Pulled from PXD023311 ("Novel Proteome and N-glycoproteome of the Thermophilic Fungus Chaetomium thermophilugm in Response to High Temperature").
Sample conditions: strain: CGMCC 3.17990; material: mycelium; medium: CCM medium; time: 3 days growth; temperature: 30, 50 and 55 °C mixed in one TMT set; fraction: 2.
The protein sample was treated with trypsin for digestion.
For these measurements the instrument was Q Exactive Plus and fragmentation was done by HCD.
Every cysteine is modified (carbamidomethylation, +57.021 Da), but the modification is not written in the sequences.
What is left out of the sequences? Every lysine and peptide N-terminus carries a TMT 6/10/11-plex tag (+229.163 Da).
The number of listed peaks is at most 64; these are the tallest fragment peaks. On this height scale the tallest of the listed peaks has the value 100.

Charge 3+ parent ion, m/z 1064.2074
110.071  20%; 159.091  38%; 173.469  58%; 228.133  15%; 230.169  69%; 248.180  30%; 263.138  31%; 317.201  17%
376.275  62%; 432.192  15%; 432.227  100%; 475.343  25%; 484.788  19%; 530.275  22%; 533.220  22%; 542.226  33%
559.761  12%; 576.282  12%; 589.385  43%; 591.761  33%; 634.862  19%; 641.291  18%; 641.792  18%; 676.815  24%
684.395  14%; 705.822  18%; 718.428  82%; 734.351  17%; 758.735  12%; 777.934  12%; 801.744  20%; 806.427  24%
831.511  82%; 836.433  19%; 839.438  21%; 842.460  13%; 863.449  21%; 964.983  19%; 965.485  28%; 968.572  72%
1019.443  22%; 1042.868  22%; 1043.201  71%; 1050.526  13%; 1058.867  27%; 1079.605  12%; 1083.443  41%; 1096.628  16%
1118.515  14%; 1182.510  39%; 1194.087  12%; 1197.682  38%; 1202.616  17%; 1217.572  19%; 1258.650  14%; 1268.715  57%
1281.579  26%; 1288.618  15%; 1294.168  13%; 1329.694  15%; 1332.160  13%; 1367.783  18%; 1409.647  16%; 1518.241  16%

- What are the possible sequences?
    SN[Deamidated]GSGTM[Oxidation]SDVVAGVEWVATQHLENVK (prob. 0.98)

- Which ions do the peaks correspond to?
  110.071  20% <imm H>; 159.091  38% <imm W>; 173.469  58% <none>; 228.133  15% <int. VAG>; 230.169  69% <intact tag>; 248.180  30% <none>; 263.138  31% <none>; 317.201  17% <b1>
376.275  62% <y1>; 432.192  15% <none>; 432.227  100% <b2>; 475.343  25% <y2>; 484.788  19% <y6++>; 530.275  22% <none>; 533.220  22% <none>; 542.226  33% <none>
559.761  12% <none>; 576.282  12% <b4>; 589.385  43% <y3>; 591.761  33% <none>; 634.862  19% <y9++>; 641.291  18% <none>; 641.792  18% <none>; 676.815  24% <none>
684.395  14% <y10++>; 705.822  18% <none>; 718.428  82% <y4>; 734.351  17% <b6>; 758.735  12% <none>; 777.934  12% <none>; 801.744  20% <none>; 806.427  24% <none>
831.511  82% <y5>; 836.433  19% <none>; 839.438  21% <none>; 842.460  13% <none>; 863.449  21% <none>; 964.983  19% <none>; 965.485  28% <none>; 968.572  72% <y6>
1019.443  22% <b9-CH4SO>; 1042.868  22% <p-CH4SO+++>; 1043.201  71% <p-CH4SO+++ M+1>; 1050.526  13% <none>; 1058.867  27% <none>; 1079.605  12% <y7-NH3>; 1083.443  41% <b9>; 1096.628  16% <y7>
1118.515  14% <b10-CH4SO>; 1182.510  39% <b10>; 1194.087  12% <none>; 1197.682  38% <y8>; 1202.616  17% <none>; 1217.572  19% <none>; 1258.650  14% <none>; 1268.715  57% <y9>
1281.579  26% <b11>; 1288.618  15% <b12-CH4SO>; 1294.168  13% <none>; 1329.694  15% <none>; 1332.160  13% <none>; 1367.783  18% <y10>; 1409.647  16% <b13>; 1518.241  16% <none>